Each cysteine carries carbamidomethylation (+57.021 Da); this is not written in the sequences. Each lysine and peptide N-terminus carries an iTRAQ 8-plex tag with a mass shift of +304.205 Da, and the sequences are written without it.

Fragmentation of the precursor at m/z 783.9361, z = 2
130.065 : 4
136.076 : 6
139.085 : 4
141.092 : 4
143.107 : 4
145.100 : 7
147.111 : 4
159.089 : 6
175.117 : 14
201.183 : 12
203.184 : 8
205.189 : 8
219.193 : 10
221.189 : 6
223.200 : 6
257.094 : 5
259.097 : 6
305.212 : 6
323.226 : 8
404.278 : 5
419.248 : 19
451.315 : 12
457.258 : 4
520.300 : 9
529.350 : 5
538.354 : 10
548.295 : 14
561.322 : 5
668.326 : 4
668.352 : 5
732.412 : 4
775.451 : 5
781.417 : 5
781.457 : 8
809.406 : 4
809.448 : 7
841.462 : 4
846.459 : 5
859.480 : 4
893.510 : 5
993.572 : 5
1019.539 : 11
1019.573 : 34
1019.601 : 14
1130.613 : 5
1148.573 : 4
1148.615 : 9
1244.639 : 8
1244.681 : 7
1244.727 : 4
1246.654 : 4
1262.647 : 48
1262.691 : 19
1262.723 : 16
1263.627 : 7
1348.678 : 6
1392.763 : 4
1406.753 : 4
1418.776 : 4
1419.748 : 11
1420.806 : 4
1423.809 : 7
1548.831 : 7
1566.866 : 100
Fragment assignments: 175.117 = y1 +R, 561.322 = y4 +SWL, 1019.573 = y8, 1148.615 = y9 +E, 419.248 = b1 +N, 548.295 = b2 +E, 859.480 = b5 +PLT, 1392.763 = b9, 457.258 = y3-NH3, 1130.613 = y9-H2O, 841.462 = b5-H2O, 1262.647 = b8-NH3, 520.300 = a2, 1566.866 = precursor, 305.212 = whole tag
Peptide: NEPLTFSWLR
ID confidence: 99%
Modified residues: only the fixed ones
Formula: C66[13C]7H111N18[15N]O19
Backbone bonds with an ion: 5 of 9
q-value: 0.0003
From protein: ATP-dependent RNA helicase SUPV3L1, mitochondrial (SUPV3L1, A0ABI7Y7G0)
Position in protein: 603-612
Species: Felis catus
Precursor neutral mass: 1565.858 Da

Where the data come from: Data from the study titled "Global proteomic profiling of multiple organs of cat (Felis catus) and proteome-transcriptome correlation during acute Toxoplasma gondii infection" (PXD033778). The biological source of the sample is Felis catus. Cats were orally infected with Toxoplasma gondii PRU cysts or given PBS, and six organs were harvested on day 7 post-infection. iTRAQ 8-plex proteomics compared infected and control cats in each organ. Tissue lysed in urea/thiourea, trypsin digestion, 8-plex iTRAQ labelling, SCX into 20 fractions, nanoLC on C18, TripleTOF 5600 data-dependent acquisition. Cleaved with trypsin. Instrument for these spectra: TripleTOF 5600.